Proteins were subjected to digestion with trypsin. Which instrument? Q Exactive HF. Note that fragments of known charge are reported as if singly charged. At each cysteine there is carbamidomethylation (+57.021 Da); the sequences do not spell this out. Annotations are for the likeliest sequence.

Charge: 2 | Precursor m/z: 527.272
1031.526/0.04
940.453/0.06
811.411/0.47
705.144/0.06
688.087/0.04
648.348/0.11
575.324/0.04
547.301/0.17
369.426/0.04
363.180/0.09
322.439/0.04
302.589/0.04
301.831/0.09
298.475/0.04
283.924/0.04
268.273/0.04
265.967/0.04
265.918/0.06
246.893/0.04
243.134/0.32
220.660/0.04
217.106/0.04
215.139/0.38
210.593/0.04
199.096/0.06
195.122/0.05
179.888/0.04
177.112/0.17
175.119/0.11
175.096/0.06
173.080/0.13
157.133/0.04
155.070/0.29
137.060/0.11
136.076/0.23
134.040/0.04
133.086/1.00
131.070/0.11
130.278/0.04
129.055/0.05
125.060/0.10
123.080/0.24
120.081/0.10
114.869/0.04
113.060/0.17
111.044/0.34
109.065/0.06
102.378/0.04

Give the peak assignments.
175.119 y1 +R; 363.180 y3 +MG; 547.301 y5 +AL; 648.348 y6 +T; 811.411 y7 +Y; 940.453 y8 +E; 243.134 b2 +LE; 215.139 a2; 136.076 Imm-Y

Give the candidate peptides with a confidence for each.
LEYTALMGR (very strong)